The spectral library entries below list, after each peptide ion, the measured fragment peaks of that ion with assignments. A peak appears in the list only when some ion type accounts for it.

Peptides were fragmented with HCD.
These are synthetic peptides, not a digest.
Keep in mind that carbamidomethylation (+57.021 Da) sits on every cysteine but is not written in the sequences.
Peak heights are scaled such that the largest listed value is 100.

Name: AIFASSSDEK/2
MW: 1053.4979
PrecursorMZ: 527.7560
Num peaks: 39
120.081 56 imm F
129.102 5 y1-18
130.086 2 y1-17
147.113 6 y1
157.061 1 int. SS-18
157.134 100 a2
159.077 1 int. AS
175.071 3 int. SS
185.128 30 b2
191.118 17 int. FA-28
203.066 2 int. SD
219.113 13 int. FA
233.165 3 int. IF-28
245.076 2 int. DE
258.145 16 y2-18
261.160 1 int. IF
272.087 2 int. SSD-18
276.155 20 y2
288.134 2 int. FAS-18
290.098 2 int. SSD
306.145 4 int. FAS
314.098 1 int. SDE-18
332.109 3 int. SDE
332.197 7 b3
373.174 2 y3-18
377.130 6 int. SSSD
391.183 9 y3
419.141 2 int. SSDE
460.208 2 y4-18
478.216 11 y4
547.236 2 y5-18
565.247 14 y5
634.267 5 y6-18
652.279 44 y6
705.304 5 y7-18
706.291 1 y7-17
723.315 33 y7
852.373 4 y8-18
870.384 39 y8
How sure: 99%

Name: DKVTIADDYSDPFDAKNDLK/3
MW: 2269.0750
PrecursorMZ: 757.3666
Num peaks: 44
129.102 35 y1-18
136.076 9 imm Y
147.113 19 y1
226.118 32 b2-18
244.129 40 b2
260.197 57 y2
315.202 6 a3
325.187 17 b3-18
343.198 36 b3
360.157 5 int. DPF
444.246 13 b4
489.268 7 y4
515.273 5 y9-18(2+)
524.277 100 y9(2+)
529.337 4 a5
539.320 9 b5-18
557.331 21 b5
581.790 7 y10(2+)
617.364 5 y5
625.306 5 y11(2+)
628.369 8 b6
688.399 14 y6
706.838 11 y12(2+)
719.022 15 y19(3+)
743.395 10 b7
751.365 17 precursor-18(3+)
751.695 32 precursor-17(3+)
764.353 11 y13(2+)
803.428 16 y7
821.866 19 y14(2+)
857.384 56 y15(2+)
913.928 25 y16(2+)
950.501 9 y8
955.454 4 y17-18(2+)
955.943 6 y17-17(2+)
964.452 83 y17(2+)
1005.953 30 b18(2+)
1013.984 48 y18(2+)
1021.478 5 b9
1047.547 44 y9
1108.516 4 b10
1162.571 8 y10
1223.542 34 b11
1249.603 9 y11
How sure: 99%

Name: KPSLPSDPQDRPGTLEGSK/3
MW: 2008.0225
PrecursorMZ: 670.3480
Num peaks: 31
129.102 6 y1-18
147.112 2 y1
185.092 2 int. PS
226.154 4 b2
280.165 3 int. PSL-18
291.167 4 y3
298.175 4 int. PSL
426.270 6 b4
472.762 2 y9(2+)
627.646 15 y18(3+)
633.822 2 y12-18(2+)
634.313 2 y12-17(2+)
642.830 100 y12(2+)
664.345 22 precursor-18(3+)
664.674 41 precursor-17(3+)
707.373 2 b7-18
708.366 3 b7-17
725.382 32 b7
743.869 2 y14(2+)
792.385 34 y15(2+)
795.412 2 b15(2+)
848.928 5 y16(2+)
859.943 4 b16(2+)
883.446 2 y17-18(2+)
883.935 3 y17-17(2+)
888.444 3 b17(2+)
892.443 16 y17(2+)
931.973 5 b18(2+)
932.457 4 y18-17(2+)
940.972 26 y18(2+)
1284.637 2 y12
How sure: 99%

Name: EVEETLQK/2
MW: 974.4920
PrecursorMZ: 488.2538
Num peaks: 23
101.071 7 imm Q
102.055 41 a1
129.101 19 y1-18
130.086 18 y1-17
147.113 32 y1
201.123 100 a2
211.108 42 b2-18
229.117 16 b2
241.080 24 int. EE-18
257.158 14 y2-18
258.143 44 y2-17
259.092 18 int. EE
275.169 28 y2
340.151 13 b3-18
342.128 16 int. EET-18
360.139 8 int. EET
388.256 14 y3
570.236 9 b5-18
600.328 12 y5-18
618.346 36 y5
729.383 30 y6-18
730.363 12 y6-17
747.386 78 y6
How sure: 99%

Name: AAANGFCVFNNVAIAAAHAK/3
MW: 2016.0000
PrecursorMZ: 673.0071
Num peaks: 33
115.086 9 a2
120.080 16 imm F
129.101 11 y1-18
143.082 21 b2
147.112 11 y1
201.123 7 y2-17
214.117 15 b3
243.109 7 int. ANG
328.162 11 b4
376.724 9 y8(2+)
426.243 9 y4
497.284 20 y5
515.226 9 b6-17
532.253 10 b6
568.320 43 y6
663.359 15 y13(2+)
663.862 18 y13(2+) isotope
681.407 40 y7
743.385 25 y14(2+)
743.889 26 y14(2+) isotope
752.442 100 y8
816.916 9 y15(2+)
817.422 11 y15(2+) isotope
845.433 10 y16(2+)
845.936 16 y16(2+) isotope
851.508 9 y9
893.941 8 y17-17(2+)
902.464 15 y17(2+)
937.973 7 y18(2+)
965.554 11 y10
1079.605 8 y11
1149.500 8 b11-17
1166.513 14 b11
How sure: 99%

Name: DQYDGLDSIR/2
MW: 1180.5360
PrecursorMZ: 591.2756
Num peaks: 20
136.076 10 imm Y
175.119 14 y1
216.097 8 a2
226.082 12 b2-18
227.066 18 b2-17
244.092 81 b2
288.202 4 y2
375.235 18 y3
390.133 2 b3-17
407.157 5 b3
469.735 2 y8(2+)
490.262 16 y4
505.156 3 b4-17
522.186 2 b4
603.344 4 y5
660.366 37 y6
775.394 49 y7
920.438 4 y8-18
938.457 100 y8
1049.502 3 y9-17
How sure: 99%